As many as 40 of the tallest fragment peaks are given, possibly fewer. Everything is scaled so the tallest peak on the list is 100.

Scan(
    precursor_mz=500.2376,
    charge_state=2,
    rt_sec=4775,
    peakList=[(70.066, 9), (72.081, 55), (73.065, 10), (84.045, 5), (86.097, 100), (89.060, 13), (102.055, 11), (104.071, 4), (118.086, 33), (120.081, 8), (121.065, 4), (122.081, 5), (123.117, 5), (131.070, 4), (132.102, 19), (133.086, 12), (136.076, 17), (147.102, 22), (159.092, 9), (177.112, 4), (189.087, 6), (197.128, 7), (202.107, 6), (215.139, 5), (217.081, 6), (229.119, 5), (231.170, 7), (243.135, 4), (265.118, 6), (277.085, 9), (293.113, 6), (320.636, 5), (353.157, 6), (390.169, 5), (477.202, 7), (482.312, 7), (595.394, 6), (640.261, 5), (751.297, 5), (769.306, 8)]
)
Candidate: YESLM(ox)EIV
Conf.: more likely than not
Runners-up: EYSYPELV - less likely
Precursor neutral mass: 998.461 Da
Fragment assignments, assuming the first: 86.097: Imm-L/I, 72.081: Imm-V, 118.086: y1, 136.076: Imm-Y, 102.055: Imm-E, 277.085: int M(ox)E, 769.306: b6, 231.170: y2, 477.202: int ESLM(ox), 189.087: int ES-CO, 217.081: int ES, 265.118: a2, 293.113: b2, 751.297: b6-H2O, 390.169: int LM(ox)E, 640.261: b5, 84.045: Imm-E-H2O, 215.139: int EI-CO, 243.135: int EI

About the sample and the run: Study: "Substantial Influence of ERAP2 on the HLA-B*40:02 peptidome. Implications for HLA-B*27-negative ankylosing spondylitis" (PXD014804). The sample derives from Homo sapiens. Conditions of this sample: strain: HMy2.C1R transfected with HLA-B*40:02; material: B lymphoblastoid cells; extract: HLA class I-bound peptides (W6/32 immunoaffinity, acid elution). Protease: none. Setup: Q Exactive, HCD.